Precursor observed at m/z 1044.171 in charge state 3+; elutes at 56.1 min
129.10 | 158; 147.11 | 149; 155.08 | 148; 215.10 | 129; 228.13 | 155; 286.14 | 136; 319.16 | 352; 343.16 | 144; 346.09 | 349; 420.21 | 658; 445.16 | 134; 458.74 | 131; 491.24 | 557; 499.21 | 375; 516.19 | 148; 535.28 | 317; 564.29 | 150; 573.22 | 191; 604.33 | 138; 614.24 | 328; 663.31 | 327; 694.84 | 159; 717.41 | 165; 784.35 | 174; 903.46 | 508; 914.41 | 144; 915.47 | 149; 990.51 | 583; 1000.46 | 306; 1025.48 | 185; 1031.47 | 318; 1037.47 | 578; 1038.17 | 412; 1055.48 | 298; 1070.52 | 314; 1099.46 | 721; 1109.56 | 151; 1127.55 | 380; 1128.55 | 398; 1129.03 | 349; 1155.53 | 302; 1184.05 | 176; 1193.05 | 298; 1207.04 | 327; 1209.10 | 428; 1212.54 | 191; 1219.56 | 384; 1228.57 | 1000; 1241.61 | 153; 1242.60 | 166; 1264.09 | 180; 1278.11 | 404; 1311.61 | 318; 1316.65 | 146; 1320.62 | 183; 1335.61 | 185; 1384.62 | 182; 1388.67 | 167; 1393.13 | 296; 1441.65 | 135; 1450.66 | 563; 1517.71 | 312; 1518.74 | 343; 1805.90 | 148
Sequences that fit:
1) [Acetyl]-GAVDDDVAEADIISTVEFNHSGELLATGDK - 0.90
Calculated mass: 3129.4626 Da; Intensity explained: 37%; Bonds covered: 13 of 29; Protein match: Serine/threonine-protein phosphatase 2A 55 kDa regulatory subunit B alpha isoform (PPP2R2A, P63151); Location: 19-48; Taxon: Homo sapiens; Measured neutral mass: 3129.491 Da
Peak annotations: 129.10 = y_1-H2O; 147.11 = y_1; 286.14 = int AVD; 319.16 = y_3; 346.09 = int DDD; 420.21 = y_4; 445.16 = int VDDD; 491.24 = y_5; 564.29 = y_11^2+; 604.33 = y_6; 694.84 = y_13^2+; 717.41 = y_7; 903.46 = y_9; 990.51 = y_10; 1038.17 = precursor-H2O^3+; 1109.56 = y_11-H2O; 1127.55 = y_11; 1209.10 = y_23^2+; 1241.61 = y_12; 1264.09 = b_24^2+; 1311.61 = b_25-H2O^2+; 1320.62 = b_25^2+; 1388.67 = y_13; 1517.71 = y_14

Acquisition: The sample was prepared from Homo sapiens. Digestion enzyme: trypsin. Which fragmentation method? HCD.